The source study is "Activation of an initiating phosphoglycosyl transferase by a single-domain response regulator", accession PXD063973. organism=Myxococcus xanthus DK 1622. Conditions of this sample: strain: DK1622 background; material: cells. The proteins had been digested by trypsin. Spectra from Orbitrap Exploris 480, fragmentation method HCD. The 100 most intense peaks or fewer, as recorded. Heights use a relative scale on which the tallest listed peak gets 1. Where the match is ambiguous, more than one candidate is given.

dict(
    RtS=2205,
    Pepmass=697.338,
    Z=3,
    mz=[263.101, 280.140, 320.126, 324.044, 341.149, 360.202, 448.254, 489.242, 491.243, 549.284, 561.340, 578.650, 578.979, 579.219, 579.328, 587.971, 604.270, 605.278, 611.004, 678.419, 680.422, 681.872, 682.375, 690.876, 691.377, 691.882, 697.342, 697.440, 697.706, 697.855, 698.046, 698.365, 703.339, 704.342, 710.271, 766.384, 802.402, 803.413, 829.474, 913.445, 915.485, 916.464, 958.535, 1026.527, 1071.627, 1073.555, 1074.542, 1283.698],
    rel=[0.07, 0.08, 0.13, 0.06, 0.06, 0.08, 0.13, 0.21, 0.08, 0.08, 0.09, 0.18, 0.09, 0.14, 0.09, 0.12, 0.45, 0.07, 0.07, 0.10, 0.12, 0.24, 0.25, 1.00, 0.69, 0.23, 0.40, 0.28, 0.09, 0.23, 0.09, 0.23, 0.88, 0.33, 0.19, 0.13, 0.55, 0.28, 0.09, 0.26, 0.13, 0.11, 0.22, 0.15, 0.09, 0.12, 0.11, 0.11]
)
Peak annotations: 360.202: y3, 489.242: y4, 604.270: y5, 703.339: y6, 802.402: y7, 915.485: y8, 1073.555: y10, 1283.698: y12, 690.876: y13++, 320.126: b3, 579.219: b5, 710.271: b6, 681.872: y13-H2O++, 682.375: y13-NH3++, 697.342: precursor+++, 263.101: internal DF, 605.278: y5 13C, 691.377: y13++ 13C, 691.882: y13++ 13C2, 704.342: y6 13C
Rank 1: GDFMQMPPLGTLVVDEQGR 0.99
Mods: none; Formula: C90H144N24O29S2; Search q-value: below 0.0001; Source protein: Lipoprotein (MXAN_6225, Q1CZ17); Taxon: Myxococcus xanthus; Stretches of unproven order: G1-F3, M4-Q5, P8-L9, G10-T11, Q17-R19